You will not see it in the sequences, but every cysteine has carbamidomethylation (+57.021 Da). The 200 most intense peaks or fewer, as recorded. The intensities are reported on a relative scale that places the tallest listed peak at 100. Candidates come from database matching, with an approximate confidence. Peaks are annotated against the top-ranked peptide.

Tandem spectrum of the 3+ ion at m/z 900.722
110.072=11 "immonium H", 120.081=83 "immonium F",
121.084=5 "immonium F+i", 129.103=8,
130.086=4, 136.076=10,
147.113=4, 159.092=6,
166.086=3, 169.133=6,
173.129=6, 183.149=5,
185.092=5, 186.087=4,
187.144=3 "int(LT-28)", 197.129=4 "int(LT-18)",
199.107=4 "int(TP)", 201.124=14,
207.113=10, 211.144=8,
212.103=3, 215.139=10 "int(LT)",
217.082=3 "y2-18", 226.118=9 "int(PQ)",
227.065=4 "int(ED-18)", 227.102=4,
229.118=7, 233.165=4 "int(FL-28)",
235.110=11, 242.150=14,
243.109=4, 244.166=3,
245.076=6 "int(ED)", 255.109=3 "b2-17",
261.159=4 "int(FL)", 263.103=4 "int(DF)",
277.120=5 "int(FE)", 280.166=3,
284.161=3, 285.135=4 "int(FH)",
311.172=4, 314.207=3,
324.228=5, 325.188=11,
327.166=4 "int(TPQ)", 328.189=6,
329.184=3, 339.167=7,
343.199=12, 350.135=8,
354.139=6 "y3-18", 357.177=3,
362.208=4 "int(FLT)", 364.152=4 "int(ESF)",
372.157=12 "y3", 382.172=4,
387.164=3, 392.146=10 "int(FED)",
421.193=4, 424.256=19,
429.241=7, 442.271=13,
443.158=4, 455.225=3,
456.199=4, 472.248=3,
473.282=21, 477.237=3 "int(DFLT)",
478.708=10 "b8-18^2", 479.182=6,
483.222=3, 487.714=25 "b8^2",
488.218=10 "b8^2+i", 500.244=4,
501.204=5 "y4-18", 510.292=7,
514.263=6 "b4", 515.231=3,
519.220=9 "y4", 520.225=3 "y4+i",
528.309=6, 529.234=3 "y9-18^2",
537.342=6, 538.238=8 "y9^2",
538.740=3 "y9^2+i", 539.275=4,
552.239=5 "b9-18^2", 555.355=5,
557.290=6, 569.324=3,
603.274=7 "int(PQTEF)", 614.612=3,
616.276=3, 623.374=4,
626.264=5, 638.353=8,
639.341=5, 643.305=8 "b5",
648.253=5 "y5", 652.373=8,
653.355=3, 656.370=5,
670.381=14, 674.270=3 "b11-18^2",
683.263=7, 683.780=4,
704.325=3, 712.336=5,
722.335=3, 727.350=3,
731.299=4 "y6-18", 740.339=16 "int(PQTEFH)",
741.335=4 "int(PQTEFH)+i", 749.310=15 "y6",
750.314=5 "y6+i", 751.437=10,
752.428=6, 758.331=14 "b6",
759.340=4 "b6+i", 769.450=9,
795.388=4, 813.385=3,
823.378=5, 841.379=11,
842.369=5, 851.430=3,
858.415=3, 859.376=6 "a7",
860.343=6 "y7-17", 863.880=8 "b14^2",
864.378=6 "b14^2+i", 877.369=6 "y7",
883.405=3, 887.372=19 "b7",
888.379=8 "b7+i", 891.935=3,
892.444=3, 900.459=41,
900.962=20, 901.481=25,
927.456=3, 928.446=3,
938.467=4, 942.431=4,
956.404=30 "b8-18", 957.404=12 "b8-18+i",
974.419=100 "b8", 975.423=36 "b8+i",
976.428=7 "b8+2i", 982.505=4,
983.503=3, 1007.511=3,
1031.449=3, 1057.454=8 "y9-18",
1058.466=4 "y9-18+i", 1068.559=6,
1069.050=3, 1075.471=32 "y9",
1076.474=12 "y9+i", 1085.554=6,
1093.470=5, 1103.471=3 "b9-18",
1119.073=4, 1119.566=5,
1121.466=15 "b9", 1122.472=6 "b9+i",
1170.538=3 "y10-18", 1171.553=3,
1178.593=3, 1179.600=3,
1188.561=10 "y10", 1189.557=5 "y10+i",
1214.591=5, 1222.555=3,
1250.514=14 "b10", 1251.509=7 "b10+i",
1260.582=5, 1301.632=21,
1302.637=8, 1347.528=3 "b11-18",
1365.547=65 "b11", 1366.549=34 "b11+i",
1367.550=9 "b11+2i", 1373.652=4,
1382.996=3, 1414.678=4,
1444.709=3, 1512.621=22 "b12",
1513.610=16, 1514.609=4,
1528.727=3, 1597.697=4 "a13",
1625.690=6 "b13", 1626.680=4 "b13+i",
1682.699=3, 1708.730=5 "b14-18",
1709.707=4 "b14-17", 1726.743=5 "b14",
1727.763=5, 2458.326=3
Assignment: DRLEEDESFEDFLTPQTEFHTD - firm, 99%
Modifications: none
Matched intensity: 55%
Protein match: Glutamate--tRNA ligase, cytoplasmic (GUS1, P46655)
Species: Saccharomyces cerevisiae
Peptide ends: one end was not made by the enzyme

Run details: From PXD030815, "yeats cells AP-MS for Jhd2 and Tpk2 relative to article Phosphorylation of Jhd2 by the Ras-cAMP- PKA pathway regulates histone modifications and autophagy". Organism of origin: Saccharomyces cerevisiae. The sample: material: affinity-purified protein complexes from cell lysate; medium: YPD rich medium; time: grown to OD600 1.0; extract: anti-FLAG or IgG bead affinity purification, on-bead trypsin digest. Enzyme: trypsin. Mass spectrometer: Q Exactive HF. Fragmentation method: HCD.